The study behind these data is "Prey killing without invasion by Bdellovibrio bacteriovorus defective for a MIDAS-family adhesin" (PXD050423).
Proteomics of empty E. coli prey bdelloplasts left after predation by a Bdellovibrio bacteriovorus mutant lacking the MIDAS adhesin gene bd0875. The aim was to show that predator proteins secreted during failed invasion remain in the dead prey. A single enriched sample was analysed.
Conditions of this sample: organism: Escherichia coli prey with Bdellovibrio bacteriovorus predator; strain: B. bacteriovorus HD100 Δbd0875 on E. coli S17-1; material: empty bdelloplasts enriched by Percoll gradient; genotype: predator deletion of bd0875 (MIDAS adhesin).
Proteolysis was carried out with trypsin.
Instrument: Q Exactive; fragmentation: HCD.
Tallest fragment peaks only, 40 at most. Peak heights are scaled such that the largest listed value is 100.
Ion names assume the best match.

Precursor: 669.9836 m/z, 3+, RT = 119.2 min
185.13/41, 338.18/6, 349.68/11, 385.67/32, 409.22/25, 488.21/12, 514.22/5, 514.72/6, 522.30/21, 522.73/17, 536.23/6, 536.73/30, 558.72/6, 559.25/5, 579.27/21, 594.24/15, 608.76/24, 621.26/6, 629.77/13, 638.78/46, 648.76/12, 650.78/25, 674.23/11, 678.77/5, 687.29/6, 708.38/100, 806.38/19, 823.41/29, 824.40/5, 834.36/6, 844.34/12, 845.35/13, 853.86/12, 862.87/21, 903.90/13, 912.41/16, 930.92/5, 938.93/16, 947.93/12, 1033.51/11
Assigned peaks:
338.18 → y2 +YR
409.22 → y3 +A
522.30 → y4 +L
708.38 → y5 +W
823.41 → y6 +D
834.36 → y13(2+)
862.87 → y14(2+) +G
912.41 → y15(2+) +V
947.93 → y16(2+) +A
185.13 → b2 +LA
806.38 → y6-NH3
1033.51 → y8-NH3
687.29 → y11-H2O(2+)
853.86 → y14-H2O(2+)
903.90 → y15-NH3(2+)
938.93 → y16-H2O(2+)
Rank 1: LAVGLYDGMNLDWLAYR + a calcium ion in place of two protons (+37.947 Da) (site open) - highly likely